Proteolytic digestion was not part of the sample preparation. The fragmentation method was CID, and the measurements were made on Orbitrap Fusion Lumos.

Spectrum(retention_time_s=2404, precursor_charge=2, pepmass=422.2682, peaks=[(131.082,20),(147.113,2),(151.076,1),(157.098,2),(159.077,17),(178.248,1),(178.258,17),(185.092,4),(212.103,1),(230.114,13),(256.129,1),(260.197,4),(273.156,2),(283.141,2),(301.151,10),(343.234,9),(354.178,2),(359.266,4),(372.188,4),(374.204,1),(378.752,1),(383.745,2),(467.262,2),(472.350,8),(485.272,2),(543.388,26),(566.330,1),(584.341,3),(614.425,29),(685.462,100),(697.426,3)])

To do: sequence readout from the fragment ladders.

The precursor sits at m/z 422.2682 with charge 2+, so the neutral mass is 842.522 Da.

y ladder (C-terminus first), start = water + proton (19.018):
y1 147.113: +128.095 = K
y2 260.197: +113.084 = L/I
y3 359.266: +99.069 = V
y4 472.350: +113.084 = L/I
y5 543.388: +71.038 = A
y6 614.425: +71.037 = A
y7 685.462: +71.037 = A
From the last y ion to the whole peptide (MH+): 158.07 = a mass that would fit A + S, or G + T

b-ion ladder, read starting at the N-terminus, from a single proton (1.007):
b2 159.077: +158.070 = a mass that would fit A + S, or G + T
b3 230.114: +71.037 = A
b4 301.151: +71.037 = A
b5 372.188: +71.037 = A
b6 485.272: +113.084 = L/I
b7 584.341: +99.069 = V
b8 697.426: +113.085 = L/I
Beyond the last b ion, up to the whole peptide (MH+, less water): 128.09 = K

Reading, N- to C-terminus: [158.070 Da]AAALVLK (unresolved stretches are given as masses). Leu and Ile weigh the same, so both are written L.

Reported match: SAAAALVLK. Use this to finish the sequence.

SA weighs 158.069, for the gap of 158.070.
The whole peptide comes to 842.523 Da, against 842.522 measured.

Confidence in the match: confident
Identified fragments: 131.082 = a2, 147.113 = y1, 159.077 = b2, 212.103 = b3-18, 230.114 = b3, 260.197 = y2, 273.156 = a4, 283.141 = b4-18, 301.151 = b4, 343.234 = y7^2, 354.178 = b5-18, 359.266 = y3, 372.188 = b5, 378.752 = y8^2, 467.262 = b6-18, 472.350 = y4, 485.272 = b6, 543.388 = y5, 566.330 = b7-18, 584.341 = b7, 614.425 = y6, 685.462 = y7, 697.426 = b8